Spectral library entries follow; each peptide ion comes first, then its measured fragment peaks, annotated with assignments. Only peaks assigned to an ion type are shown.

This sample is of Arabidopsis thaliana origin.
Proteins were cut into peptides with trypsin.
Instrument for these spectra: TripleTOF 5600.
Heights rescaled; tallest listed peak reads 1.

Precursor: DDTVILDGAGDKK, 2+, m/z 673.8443
• (129.103, 0.14) (y1-H2O)
• (203.068, 0.04) (a2)
• (231.060, 0.23) (b2)
• (244.091, 0.10) (int(DGA))
• (275.211, 0.23) (y2)
• (314.100, 0.68) (b3-H2O)
• (332.109, 0.44) (b3)
• (413.167, 0.41) (b4-H2O)
• (431.173, 0.27) (b4)
• (447.255, 0.11) (y4)
• (544.268, 0.11) (b5)
• (558.812, 0.13) (y11^2)
• (575.317, 0.48) (y6)
• (616.334, 0.08) (y12^2)
• (690.340, 0.35) (y7)
• (785.409, 0.07) (y8-H2O)
• (803.420, 0.75) (y8)
• (898.500, 0.11) (y9-H2O)
• (916.509, 1.00) (y9)
• (1015.576, 0.23) (y10)
• (1072.461, 0.07) (b11)
• (1116.643, 0.04) (y11)
ID confidence: secure

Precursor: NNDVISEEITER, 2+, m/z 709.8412
• (212.068, 0.03) (b2-NH3)
• (229.092, 0.09) (b2)
• (344.118, 0.39) (b3)
• (405.212, 0.03) (y3)
• (426.156, 0.14) (b4-NH3)
• (443.189, 0.23) (b4)
• (518.291, 0.13) (y4)
• (539.245, 0.08) (b5-NH3)
• (556.274, 0.14) (b5)
• (647.327, 0.12) (y5)
• (863.412, 0.84) (y7)
• (958.500, 0.05) (y8-H2O)
• (976.492, 1.00) (y8)
• (1075.568, 0.21) (y9)
• (1190.576, 0.14) (y10)
ID confidence: secure

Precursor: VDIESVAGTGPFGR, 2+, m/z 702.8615
• (175.120, 0.04) (y1)
• (232.139, 0.07) (y2)
• (328.186, 0.09) (b3)
• (516.255, 0.07) (y5-NH3)
• (526.246, 0.15) (b5-H2O)
• (533.284, 0.28) (y5)
• (634.330, 0.16) (y6)
• (643.321, 0.11) (b6)
• (691.354, 0.77) (y7)
• (762.390, 1.00) (y8)
• (854.440, 0.05) (b9-H2O)
• (861.460, 0.36) (y9)
• (930.479, 0.09) (y10-H2O)
• (948.491, 0.61) (y10)
• (1077.529, 0.43) (y11)
• (1173.572, 0.05) (b12)
• (1305.622, 0.05) (y13)
ID confidence: secure